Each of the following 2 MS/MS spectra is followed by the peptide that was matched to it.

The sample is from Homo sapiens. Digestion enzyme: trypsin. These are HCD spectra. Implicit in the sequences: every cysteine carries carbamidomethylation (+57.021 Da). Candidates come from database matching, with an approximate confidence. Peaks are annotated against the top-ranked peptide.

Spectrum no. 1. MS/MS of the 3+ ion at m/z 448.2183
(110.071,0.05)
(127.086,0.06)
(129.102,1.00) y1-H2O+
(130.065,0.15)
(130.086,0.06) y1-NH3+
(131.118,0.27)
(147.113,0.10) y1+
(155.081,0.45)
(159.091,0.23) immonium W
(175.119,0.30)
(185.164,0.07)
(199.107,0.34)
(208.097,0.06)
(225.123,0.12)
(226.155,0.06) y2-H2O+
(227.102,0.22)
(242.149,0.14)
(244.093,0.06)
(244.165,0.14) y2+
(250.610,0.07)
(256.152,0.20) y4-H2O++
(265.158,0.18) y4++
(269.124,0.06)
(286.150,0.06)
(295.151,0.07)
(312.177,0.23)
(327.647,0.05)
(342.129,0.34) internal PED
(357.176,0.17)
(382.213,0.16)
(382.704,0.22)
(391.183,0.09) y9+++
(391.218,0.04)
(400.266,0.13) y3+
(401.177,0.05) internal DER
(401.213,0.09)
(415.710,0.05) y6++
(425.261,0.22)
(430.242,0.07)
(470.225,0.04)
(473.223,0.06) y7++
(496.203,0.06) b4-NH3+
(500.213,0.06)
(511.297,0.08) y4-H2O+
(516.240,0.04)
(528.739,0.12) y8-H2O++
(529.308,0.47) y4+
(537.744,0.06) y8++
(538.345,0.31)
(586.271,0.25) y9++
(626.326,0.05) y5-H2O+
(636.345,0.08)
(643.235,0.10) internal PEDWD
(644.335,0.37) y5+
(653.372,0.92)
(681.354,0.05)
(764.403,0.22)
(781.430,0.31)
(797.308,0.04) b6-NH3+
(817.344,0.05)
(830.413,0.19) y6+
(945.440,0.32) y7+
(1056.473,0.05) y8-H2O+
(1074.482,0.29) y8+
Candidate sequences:
1) (carb)-KPEDWDERPK, probability 98%
Species: Homo sapiens | Residues whose order the peaks leave open: none

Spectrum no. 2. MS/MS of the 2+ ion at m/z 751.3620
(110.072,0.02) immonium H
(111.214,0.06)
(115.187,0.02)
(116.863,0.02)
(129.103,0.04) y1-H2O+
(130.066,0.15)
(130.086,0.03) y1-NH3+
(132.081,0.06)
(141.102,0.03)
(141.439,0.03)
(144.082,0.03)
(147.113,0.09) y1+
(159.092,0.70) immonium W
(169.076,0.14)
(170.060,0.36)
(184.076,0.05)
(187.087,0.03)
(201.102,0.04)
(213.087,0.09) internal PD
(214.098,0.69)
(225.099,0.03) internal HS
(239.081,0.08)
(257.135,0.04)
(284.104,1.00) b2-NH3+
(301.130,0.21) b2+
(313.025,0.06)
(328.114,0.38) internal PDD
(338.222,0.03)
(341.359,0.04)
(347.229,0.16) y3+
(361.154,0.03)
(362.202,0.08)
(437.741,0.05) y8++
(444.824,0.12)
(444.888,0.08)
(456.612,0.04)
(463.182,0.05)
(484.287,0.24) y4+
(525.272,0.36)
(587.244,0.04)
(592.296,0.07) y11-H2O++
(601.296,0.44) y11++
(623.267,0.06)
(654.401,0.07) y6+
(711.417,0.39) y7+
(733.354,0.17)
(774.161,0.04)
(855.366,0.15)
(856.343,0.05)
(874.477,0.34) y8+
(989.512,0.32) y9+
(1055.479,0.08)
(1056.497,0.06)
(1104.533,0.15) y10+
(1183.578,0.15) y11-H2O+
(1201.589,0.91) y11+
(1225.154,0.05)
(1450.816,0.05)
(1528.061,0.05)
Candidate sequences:
1) WNPDDYGGIHSIK, probability 99%
Species: Homo sapiens | Residues whose order the peaks leave open: W1-N2, G8-I9, S11-I12